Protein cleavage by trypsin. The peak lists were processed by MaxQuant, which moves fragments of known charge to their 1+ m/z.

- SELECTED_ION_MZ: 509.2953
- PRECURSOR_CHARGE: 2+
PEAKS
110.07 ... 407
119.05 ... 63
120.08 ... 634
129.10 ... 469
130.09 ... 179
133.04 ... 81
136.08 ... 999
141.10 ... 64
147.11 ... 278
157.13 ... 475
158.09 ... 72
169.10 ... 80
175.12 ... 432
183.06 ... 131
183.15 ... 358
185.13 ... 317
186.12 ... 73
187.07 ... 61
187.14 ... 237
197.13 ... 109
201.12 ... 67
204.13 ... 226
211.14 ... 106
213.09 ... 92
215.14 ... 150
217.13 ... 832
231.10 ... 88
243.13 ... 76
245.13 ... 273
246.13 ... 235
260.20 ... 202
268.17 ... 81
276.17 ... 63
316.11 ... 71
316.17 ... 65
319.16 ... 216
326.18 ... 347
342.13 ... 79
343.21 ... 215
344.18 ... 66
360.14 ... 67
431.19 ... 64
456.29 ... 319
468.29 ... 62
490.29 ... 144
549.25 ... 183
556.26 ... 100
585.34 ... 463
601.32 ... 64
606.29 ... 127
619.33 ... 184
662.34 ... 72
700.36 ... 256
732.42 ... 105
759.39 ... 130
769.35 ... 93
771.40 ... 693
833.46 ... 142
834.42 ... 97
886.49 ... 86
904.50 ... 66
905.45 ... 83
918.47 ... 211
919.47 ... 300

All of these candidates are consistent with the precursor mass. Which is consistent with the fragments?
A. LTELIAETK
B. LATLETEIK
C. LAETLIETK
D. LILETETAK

Choice B, LATLETEIK. Ion matches (b and y): 4 for A, 8 for B, 5 for C and 2 for D.

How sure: 0.99
Peak labels: 157.13 a(2), 129.10 y(1)-H2O, 185.13 b(2), 147.11 y(1), 260.20 y(2), 619.33 y(5), 130.09 y(1)-NH3, 490.29 y(4), 833.46 y(7), 732.42 y(6), 886.49 y(8)-H2O, 268.17 b(3)-H2O, 904.50 y(8), 601.32 y(5)-H2O